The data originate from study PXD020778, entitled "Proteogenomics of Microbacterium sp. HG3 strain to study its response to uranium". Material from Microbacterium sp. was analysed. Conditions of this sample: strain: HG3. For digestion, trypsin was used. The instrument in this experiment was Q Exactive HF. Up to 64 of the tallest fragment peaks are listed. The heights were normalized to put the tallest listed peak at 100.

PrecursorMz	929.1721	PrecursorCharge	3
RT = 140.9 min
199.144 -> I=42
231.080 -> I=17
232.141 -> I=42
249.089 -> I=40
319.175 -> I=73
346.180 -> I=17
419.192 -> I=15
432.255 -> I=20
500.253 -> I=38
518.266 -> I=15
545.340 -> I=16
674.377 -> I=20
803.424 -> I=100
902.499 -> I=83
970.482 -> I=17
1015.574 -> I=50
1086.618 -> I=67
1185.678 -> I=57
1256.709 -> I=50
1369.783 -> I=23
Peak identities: 232.141 y2, 319.175 y3, 432.255 y4, 545.340 y5, 674.377 y6, 803.424 y7, 902.499 y8, 1015.574 y9, 1086.618 y10, 1185.678 y11, 1256.709 y12, 1369.783 y13, 199.144 b2, 346.180 b3, 518.266 b5, 500.253 b5-H2O, 231.080 internal M(ox)T-H2O, 249.089 internal M(ox)T
Interpretation: VVM(ox)TALGLADGDEKLAVALVEEIISGR, probability 99%
Theoretical neutral mass: 2784.4943 Da
Precursor error: +0.1 ppm
Bond coverage: 15 of 26
Order taken from the database: T4-A5, L6-K14, G26-R27